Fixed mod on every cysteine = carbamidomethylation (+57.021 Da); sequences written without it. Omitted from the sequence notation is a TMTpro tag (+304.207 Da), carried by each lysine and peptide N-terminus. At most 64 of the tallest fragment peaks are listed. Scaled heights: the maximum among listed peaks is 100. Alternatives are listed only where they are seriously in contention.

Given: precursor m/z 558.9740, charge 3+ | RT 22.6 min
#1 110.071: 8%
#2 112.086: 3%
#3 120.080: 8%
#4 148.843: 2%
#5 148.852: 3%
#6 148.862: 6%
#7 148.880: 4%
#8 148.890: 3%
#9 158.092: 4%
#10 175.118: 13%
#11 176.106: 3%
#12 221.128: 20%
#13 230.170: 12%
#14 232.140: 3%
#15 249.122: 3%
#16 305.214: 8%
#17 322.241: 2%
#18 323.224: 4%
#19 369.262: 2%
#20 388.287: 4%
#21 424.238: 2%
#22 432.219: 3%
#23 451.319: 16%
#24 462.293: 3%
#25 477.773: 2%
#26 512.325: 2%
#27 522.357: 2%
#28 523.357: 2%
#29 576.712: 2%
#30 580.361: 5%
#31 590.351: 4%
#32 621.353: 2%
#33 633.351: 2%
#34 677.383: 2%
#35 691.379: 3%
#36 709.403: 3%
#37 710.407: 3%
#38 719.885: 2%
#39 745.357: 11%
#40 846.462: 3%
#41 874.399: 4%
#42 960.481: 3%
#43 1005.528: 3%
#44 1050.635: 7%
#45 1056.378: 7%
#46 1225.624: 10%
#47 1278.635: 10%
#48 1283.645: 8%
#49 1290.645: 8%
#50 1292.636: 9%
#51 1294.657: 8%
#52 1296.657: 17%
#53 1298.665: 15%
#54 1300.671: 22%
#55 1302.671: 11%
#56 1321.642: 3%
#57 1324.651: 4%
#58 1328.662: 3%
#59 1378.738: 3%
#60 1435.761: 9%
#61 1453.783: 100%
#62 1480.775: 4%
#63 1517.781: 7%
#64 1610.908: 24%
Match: KEGQQSSM[+15.9949]R, probability 90%
Mods: oxidation on M8 | Elemental formula: C56[13C]14H121N17[15N]4O23S | Precursor mass error: -0.9 ppm | Explained intensity: 12% | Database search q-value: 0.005 | Neutral mass: 1673.900 Da
Labelled peaks:
175.118	y1
745.357	y7-64
305.214	cleaved tag
590.351	b5(2+)
158.092	y1-17
874.399	y8-64
112.086	R-17 immonium
462.293	b3(2+)
432.219	y4-64
369.262	b1(2+)
677.383	b7(2+)

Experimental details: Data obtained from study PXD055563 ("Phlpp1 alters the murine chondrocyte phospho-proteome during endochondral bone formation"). The sample was sourced from Mus musculus. Sample conditions: material: chondrocytes; extract: total protein (unenriched); fraction: 05. The protein sample was treated with trypsin for digestion. Acquired on Orbitrap Fusion Lumos.